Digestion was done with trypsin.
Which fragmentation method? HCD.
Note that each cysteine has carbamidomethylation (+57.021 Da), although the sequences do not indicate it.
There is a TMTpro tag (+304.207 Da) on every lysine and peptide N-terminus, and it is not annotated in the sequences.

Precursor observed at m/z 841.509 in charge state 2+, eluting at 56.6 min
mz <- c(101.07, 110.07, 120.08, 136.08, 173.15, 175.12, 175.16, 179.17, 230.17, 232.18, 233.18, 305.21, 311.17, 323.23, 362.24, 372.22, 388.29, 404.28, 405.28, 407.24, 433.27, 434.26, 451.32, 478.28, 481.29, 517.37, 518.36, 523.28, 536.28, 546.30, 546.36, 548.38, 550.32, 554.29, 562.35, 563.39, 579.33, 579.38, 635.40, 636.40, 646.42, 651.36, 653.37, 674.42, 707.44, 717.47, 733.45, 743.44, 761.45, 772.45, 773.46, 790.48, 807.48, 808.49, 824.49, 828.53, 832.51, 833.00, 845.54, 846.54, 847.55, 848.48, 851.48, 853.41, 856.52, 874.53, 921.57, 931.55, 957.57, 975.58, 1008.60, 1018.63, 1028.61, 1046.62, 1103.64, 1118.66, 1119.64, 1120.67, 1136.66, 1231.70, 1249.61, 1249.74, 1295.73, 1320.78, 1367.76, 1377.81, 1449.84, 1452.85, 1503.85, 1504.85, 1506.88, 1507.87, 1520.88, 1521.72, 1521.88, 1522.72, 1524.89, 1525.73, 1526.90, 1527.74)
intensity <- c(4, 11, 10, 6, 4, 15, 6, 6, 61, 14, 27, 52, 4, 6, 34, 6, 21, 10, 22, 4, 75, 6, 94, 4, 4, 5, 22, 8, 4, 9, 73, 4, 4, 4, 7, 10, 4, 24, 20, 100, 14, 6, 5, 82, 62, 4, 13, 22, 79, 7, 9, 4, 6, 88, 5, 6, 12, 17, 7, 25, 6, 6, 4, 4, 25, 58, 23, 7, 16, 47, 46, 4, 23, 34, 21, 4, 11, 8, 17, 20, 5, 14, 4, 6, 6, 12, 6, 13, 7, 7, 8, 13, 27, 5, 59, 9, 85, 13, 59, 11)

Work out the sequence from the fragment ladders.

Taking the precursor at m/z 841.509 with its charge of 2+, we get a neutral mass of 1681.003 Da.

y-ion series, C-terminus onward, starting at 19.018 (water plus a proton):
y1 451.32: +432.30 = K(+304.21)
y2 579.38: +128.06 = Q
y3 636.40: +57.02 = G
y4 707.44: +71.04 = A
y5 808.49: +101.05 = T
y6 921.57: +113.08 = L/I
y7 1008.60: +87.03 = S
y8 1136.66: +128.06 = Q
y9 1249.74: +113.08 = L/I
y10 1320.78: +71.04 = A
Difference between MH+ and the last y ion: 361.23 = G with the terminal +304.21

Reading from the N-terminal end, the b series starts at a proton (1.007):
b1 362.24: +361.23 = G with the terminal +304.21
b2 433.27: +71.03 = A
b3 546.36: +113.09 = L/I
b4 674.42: +128.06 = Q
b5 761.45: +87.03 = S
b6 874.53: +113.08 = L/I
b7 975.58: +101.05 = T
b8 1046.62: +71.04 = A
b9 1103.64: +57.02 = G
b10 1231.70: +128.06 = Q
Subtracting water and the last b ion from MH+: 432.30 = K(+304.21)

The peptide comes out as GALQSITAGQK, calculated mass 1681.002 Da. The ladders do not distinguish L from I.

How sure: 0.99
Explained peaks:
* 451.32 = y1
* 579.38 = y2
* 636.40 = y3
* 707.44 = y4
* 808.49 = y5
* 921.57 = y6
* 1008.60 = y7
* 1136.66 = y8
* 1249.74 = y9
* 1320.78 = y10
* 362.24 = b1
* 433.27 = b2
* 546.36 = b3
* 674.42 = b4
* 761.45 = b5
* 874.53 = b6
* 975.58 = b7
* 1046.62 = b8
* 1103.64 = b9
* 1231.70 = b10
* 562.35 = y2-NH3
* 790.48 = y5-H2O
* 1118.66 = y8-H2O
* 1119.64 = y8-NH3
* 743.44 = b5-H2O
* 856.52 = b6-H2O
* 957.57 = b7-H2O
* 1028.61 = b8-H2O
* 405.28 = a2
* 518.36 = a3
* 646.42 = a4
* 733.45 = a5
* 846.54 = a6
* 832.51 = prec-H2O++
* 833.00 = prec-NH3++
* 101.07 = imm. Q
* 305.21 = cleaved tag